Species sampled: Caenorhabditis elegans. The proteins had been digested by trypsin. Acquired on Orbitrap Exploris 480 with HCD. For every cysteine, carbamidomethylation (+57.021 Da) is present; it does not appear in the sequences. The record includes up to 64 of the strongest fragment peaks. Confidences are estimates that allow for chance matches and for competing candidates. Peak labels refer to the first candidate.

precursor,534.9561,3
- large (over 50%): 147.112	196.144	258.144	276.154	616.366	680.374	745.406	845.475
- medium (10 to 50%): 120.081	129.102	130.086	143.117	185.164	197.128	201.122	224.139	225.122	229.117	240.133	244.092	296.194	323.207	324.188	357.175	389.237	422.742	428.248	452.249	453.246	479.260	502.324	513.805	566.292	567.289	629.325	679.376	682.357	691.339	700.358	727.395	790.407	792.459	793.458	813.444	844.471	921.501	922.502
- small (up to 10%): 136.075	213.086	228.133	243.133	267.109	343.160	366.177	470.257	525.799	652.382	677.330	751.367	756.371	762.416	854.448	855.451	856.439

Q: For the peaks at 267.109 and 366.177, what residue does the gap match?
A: Gap 99.068: valine (V), residue mass 99.068.

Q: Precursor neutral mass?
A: Computed: 1601.846 Da. Method: (m/z − 1.00728) × 3.

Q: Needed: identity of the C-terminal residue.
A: The residue is lysine (K).

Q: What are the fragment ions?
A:
y1	147.112
y1-H2O	129.102
y4	428.248
b7	790.407
y1-NH3	130.086
y7	700.358
b6	691.339
b4	479.260
y6	629.325
b4 2+	240.133
b8 2+	452.249
y8	813.444
b3	366.177
b2	267.109
a7	762.416

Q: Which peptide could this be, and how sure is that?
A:
1. HEVIPDVLASNPPSK (99%)

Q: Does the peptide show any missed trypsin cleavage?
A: No site was missed.

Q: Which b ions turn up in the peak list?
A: b2, b3, b4, b6, b7 and b8.